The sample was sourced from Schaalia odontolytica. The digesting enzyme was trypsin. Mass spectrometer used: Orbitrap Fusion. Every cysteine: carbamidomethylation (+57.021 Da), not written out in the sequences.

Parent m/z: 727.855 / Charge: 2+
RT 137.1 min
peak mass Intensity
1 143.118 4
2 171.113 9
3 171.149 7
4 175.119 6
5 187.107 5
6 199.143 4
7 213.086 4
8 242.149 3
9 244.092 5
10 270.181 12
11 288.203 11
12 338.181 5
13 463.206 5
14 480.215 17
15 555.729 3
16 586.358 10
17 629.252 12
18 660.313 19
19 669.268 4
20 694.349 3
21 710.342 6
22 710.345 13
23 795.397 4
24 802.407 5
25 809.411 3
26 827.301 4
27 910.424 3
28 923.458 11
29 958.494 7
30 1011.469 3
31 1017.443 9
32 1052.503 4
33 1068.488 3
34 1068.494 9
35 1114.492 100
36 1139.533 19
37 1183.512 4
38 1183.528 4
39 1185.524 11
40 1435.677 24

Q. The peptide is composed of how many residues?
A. 14 residues in total.

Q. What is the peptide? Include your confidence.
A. VAVAPGGQDPCDLR
Confidence in the match: 99%
Could also be: none

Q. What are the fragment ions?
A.
- 1114.49: y10
- 660.31: y5
- 270.18: b3
- 1185.52: y11
- 288.20: y2
- 171.11: b2
- 1017.44: y9
- 175.12: y1
- 244.09: QD internal
- 795.40: b9
- 213.09: DP internal
- 143.12: a2
- 242.15: AVA internal

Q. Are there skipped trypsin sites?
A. The peptide contains none.